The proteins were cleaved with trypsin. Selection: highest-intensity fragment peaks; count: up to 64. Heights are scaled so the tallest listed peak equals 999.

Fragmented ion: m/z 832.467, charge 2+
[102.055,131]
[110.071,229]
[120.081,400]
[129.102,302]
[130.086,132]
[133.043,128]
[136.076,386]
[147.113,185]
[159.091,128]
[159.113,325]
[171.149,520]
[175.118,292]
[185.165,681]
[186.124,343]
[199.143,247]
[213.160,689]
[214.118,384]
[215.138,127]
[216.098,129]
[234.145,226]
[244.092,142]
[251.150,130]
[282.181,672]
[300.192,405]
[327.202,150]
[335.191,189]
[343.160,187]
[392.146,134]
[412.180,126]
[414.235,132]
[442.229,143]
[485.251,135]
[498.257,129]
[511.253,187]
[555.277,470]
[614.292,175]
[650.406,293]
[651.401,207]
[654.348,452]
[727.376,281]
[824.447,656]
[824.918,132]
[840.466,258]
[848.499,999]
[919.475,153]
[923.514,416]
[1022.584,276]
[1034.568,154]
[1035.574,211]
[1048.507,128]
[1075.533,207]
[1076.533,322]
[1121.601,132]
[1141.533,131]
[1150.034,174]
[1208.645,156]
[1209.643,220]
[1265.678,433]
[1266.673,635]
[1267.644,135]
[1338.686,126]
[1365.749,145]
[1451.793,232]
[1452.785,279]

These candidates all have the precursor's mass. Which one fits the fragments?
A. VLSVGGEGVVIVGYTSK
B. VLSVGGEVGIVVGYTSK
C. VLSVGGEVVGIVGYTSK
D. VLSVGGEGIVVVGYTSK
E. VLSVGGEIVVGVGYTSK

C. Totals of matched b and y ions: 12 for A, 13 for B, 15 for C, 12 for D and 12 for E.

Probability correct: 0.99
Annotated peaks: 213.160 (b(2)+), 185.165 (a(2)+), 282.181 (b(3)-H2O+), 824.447 (y(8)+), 1266.673 (y(13)+ iso1), 171.149 (int VV-CO), 555.277 (y(5)+), 654.348 (y(6)+), 1265.678 (y(13)+), 923.514 (y(9)+), 300.192 (b(3)+), 136.076 (imm. Y), 214.118 (int VGG), 129.102 (y(1)-H2O+), 1452.785 (y(15)+ iso1), 1022.584 (y(10)+), 840.466 (b(9)+), 199.143 (int VV), 1451.793 (y(15)+), 234.145 (y(2)+), 1209.643 (y(12)+ iso1), 335.191 (y(3)+), 343.160 (int VGGE), 147.113 (y(1)+), 1208.645 (y(12)+), 327.202 (int GIVG), 244.092 (int GGE), 130.086 (y(1)-NH3+), 102.055 (imm. E), 498.257 (y(4)+)